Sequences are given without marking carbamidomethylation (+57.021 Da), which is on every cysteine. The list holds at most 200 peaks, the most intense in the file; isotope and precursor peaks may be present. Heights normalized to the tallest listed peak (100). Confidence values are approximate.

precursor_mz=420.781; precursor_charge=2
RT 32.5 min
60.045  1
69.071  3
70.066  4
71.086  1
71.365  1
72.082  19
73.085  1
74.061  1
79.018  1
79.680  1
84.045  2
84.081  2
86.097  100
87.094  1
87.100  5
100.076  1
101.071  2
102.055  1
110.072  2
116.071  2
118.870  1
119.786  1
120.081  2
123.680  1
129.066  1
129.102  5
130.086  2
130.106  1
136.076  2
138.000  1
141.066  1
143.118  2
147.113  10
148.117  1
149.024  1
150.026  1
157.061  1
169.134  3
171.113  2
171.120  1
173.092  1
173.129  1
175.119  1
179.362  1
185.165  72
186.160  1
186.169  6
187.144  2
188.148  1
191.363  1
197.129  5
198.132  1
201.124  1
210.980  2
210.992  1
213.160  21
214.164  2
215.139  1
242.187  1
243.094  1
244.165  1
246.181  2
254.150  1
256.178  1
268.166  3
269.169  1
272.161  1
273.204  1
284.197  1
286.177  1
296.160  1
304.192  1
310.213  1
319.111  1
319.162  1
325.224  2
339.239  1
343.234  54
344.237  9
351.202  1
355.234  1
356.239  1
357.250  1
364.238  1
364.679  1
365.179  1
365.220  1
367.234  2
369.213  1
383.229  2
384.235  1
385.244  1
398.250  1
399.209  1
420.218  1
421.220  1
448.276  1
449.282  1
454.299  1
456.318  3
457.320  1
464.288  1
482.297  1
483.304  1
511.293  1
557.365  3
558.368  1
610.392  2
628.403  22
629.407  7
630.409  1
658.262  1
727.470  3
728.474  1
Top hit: IVATIPVK
Match probability: 99%
Runners-up: none found
Theoretical neutral mass: 839.5480 Da
Backbone bonds with an ion: 7 of 7
Observed mass: 839.547 Da
Peak identities: imm(L/I) (86.10), a2 (185.17), y3 (343.23), y6 (628.40), b2 (213.16), imm(V) (72.08), y1 (147.11), y3 isotope (344.24), y6 isotope (629.41), a2 isotope (186.17), int PV (197.13), imm(L/I) isotope (87.10), y1-H2O (129.10), imm(P) (70.07), int ATI-H2O (268.17), y5 (557.37), int PV-CO (169.13), y4 (456.32), y7 (727.47), y3-H2O (325.22), int TI-CO (187.14), int VA-CO (143.12), imm(K-NH3) (84.08), y6-H2O (610.39), b2 isotope (214.16), y1-NH3 (130.09), b4-H2O (367.23), int ATIP (383.23), int VA (171.11), y2 (246.18), int TI (215.14), int VAT (272.16), b3 (284.20), y6 2nd isotope (630.41), int VAT-H2O (254.15), y7 isotope (728.47), y5 isotope (558.37), y7-H2O++ (355.23), imm(T) (74.06), b4 (385.24), int AT (173.09), int ATI (286.18), a4 (357.25), y7++ (364.24), y4 isotope (457.32), y1 isotope (148.12), int PV isotope (198.13), imm(V) isotope (73.09), int IPV (310.21), int TI-CO isotope (188.15), int ATI-H2O isotope (269.17), y1-H2O isotope (130.11)

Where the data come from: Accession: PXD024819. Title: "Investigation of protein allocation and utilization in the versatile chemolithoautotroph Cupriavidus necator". The sample comes from Cupriavidus necator H16. The sample: strain: H16 (DSM 428); genome: GCA_000009285.2; material: whole cells; setting: chemostat steady state; medium: minimal medium, ammonium limitation (fructose carbon source); dilution rate: 0.25 per hour. Enzyme: trypsin. Fragmentation: HCD; instrument: Q Exactive HF.